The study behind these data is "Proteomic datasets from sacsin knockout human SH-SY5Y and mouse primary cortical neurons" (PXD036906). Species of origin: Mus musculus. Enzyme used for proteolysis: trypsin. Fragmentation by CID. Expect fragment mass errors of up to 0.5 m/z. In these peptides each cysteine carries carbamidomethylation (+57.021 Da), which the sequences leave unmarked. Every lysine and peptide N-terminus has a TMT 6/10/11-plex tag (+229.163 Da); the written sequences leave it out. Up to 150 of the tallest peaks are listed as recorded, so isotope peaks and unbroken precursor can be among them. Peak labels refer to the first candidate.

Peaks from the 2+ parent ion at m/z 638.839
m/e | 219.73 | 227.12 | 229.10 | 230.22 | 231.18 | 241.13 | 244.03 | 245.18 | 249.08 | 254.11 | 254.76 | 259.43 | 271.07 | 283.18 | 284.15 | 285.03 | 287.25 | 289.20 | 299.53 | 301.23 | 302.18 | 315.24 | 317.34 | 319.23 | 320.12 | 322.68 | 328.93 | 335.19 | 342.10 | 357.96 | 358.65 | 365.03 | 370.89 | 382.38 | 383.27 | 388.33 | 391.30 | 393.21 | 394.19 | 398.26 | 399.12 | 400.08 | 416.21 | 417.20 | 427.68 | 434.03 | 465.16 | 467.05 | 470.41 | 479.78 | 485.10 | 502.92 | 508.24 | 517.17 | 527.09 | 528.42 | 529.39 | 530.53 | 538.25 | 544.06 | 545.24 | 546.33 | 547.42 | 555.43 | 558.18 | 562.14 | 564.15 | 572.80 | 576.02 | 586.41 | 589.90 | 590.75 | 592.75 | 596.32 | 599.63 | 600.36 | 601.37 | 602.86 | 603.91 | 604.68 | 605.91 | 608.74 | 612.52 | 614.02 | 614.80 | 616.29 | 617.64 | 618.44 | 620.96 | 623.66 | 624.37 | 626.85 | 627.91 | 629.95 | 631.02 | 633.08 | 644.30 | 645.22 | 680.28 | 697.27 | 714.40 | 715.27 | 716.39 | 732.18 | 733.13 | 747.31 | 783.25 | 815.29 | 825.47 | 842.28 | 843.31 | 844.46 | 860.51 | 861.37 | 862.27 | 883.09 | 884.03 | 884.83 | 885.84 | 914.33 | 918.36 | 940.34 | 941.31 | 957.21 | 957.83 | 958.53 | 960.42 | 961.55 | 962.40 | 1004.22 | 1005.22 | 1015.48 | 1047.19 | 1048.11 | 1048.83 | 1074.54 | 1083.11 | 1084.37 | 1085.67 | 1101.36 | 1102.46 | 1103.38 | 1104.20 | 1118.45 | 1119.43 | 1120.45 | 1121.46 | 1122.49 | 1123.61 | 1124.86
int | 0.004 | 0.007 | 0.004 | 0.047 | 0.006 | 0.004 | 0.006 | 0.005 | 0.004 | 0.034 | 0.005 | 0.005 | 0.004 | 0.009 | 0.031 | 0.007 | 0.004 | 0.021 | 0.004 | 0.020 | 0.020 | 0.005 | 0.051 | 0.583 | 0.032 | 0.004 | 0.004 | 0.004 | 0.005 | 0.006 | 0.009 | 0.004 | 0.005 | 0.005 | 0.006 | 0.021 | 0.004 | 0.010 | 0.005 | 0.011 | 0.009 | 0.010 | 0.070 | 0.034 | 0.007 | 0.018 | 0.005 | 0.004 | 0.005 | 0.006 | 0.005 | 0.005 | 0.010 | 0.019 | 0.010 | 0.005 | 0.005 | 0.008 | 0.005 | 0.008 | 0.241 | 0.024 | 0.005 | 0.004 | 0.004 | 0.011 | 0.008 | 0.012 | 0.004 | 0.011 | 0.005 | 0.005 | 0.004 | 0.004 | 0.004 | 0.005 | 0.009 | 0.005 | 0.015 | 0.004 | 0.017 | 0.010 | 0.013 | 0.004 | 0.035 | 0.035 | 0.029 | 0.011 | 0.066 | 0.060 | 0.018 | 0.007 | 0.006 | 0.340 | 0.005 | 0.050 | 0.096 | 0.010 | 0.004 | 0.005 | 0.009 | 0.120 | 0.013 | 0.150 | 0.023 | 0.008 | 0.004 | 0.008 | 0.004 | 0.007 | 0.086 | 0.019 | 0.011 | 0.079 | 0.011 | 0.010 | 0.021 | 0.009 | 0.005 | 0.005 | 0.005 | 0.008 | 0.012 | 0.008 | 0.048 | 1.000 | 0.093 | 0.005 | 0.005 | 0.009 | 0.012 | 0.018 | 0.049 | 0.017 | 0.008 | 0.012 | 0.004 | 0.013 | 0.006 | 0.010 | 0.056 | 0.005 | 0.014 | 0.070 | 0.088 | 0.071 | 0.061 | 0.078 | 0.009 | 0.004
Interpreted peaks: a1 (289.20); y3 (319.23); a2 (388.33); b3 (545.24); b3 iso1 (546.33); precursor-H2O^2 (629.95); y6 (633.08); b4 (644.30); b4 iso1 (645.22); b5 (715.27); b5 iso1 (716.39); y7 (732.18); y7 iso1 (733.13); b6 or y8-H2O (843.31); y8 (861.37); y8 iso1 (862.27); b7 (958.53); y9 (960.42); y9 iso1 (961.55); b9 (1102.46); b9 iso1 (1103.38)
Match: SVEVAQDGSR, 0.99
Modified residues: only the fixed ones; Elemental formula: C49[13C]4H90N15[15N]O20; Monoisotopic mass: 1275.6622 Da; Matched intensity: 62%; Cleavages seen: 7 of 9; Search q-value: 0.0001; Protein: Gamma-aminobutyric acid receptor subunit alpha-3 (Gabra3, P26049); Precursor neutral mass: 1275.663 Da